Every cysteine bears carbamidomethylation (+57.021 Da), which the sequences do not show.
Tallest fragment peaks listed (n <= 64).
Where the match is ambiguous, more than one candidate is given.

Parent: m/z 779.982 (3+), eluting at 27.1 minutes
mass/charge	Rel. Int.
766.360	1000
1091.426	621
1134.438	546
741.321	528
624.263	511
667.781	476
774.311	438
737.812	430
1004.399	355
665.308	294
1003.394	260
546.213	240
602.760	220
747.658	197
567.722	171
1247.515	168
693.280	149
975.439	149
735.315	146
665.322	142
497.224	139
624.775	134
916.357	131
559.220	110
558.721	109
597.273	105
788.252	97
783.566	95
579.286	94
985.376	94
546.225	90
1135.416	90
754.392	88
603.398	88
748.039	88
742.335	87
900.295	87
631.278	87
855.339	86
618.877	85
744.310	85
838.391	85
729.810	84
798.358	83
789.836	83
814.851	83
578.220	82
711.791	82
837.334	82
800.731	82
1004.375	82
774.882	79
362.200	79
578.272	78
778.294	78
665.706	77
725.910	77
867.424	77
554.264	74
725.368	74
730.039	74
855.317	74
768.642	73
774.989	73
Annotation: 362.200 -> y(4), 578.272 -> y(6), 665.308 -> y(7), 766.360 -> y(8), 1004.399 -> y(10), 1091.426 -> y(11), 546.213 -> y(11) 2+, 602.760 -> y(12) 2+, 711.791 -> y(14) 2+, 855.339 -> y(17) 2+, 744.310 -> b(6), 916.357 -> b(8), 1003.394 -> b(9), 1134.438 -> b(10), 567.722 -> b(10) 2+, 1247.515 -> b(11), 624.263 -> b(11) 2+, 667.781 -> b(12) 2+, 837.334 -> b(15) 2+, 497.224 -> y(11)-H3PO4 2+, 985.376 -> b(9)-H2O, 558.721 -> b(10)-H2O 2+, 559.220 -> b(10)-NH3 2+, 737.812 -> b(14)-H3PO4 2+, 778.294 -> b(14)-NH3 2+, 774.311 -> precursor-NH3 3+
Best match: RDDIEDGDSMISS(+79.97)ATSDTGSAK (confidence 0.95)
Chemical formula: C87H145N26O45PS
Share of listed intensity explained: 63%
Bond coverage: 11 of 21
Source protein: Protein polybromo-1 (PBRM1, Q86U86)
Position in protein: 490-511
Organism: Homo sapiens
Neutral mass: 2336.924 Da
Order taken from the database: R1-E5, G7-D8, S13-A14, D17-T18, G19-K22

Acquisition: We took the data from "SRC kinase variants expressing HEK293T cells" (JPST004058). The sample analysed here came from Homo sapiens. The proteins had been digested by trypsin.